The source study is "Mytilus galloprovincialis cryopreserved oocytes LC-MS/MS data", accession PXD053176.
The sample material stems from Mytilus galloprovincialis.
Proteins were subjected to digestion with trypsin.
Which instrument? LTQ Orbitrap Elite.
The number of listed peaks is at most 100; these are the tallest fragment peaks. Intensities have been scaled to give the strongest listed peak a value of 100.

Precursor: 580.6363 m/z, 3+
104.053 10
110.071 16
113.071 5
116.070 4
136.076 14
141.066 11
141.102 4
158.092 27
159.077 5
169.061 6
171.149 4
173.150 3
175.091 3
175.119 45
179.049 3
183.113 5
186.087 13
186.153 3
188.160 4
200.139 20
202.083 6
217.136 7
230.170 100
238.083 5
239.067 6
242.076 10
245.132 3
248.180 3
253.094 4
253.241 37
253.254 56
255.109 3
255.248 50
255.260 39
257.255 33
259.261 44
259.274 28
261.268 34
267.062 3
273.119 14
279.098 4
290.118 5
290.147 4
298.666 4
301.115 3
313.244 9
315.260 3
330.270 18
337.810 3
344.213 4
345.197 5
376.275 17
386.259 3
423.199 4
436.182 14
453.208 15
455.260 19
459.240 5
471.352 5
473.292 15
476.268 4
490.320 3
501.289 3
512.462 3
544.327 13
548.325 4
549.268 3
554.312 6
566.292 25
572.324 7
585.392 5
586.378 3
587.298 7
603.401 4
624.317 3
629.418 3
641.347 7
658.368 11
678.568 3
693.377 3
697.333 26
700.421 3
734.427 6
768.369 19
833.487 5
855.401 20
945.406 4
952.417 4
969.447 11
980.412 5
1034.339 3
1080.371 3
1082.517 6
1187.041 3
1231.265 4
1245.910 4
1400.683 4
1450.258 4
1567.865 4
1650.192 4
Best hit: NADK[+229.1629]LNSAMIYDR
Confidence in the match: 99%
Formula: C71[13C]4H123N20[15N]O24S
Matched intensity: 38%
Backbone bonds with an ion: 11 of 12
Observed mass: 1738.887 Da
Stretches of unproven order: N1-A2
What each peak is: 175.119 = y1 | 290.147 = y2 | 453.208 = y3 | 566.292 = y4 | 697.333 = y5 | 768.369 = y6 | 855.401 = y7 | 969.447 = y8 | 186.087 = b2 | 301.115 = b3 | 658.368 = b4 | 436.182 = y3-NH3 | 549.268 = y4-NH3 | 952.417 = y8-NH3 | 169.061 = b2-NH3 | 641.347 = b4-NH3 | 158.092 = a2 | 273.119 = a3 | 290.118 = internal SAM | 544.327 = internal ADK[+229.1629] | 585.392 = internal K[+229.1629]LN | 586.378 = internal DK[+229.1629]L | 700.421 = internal DK[+229.1629]LN | 104.053 = immonium M | 136.076 = immonium Y | 230.170 = intact tag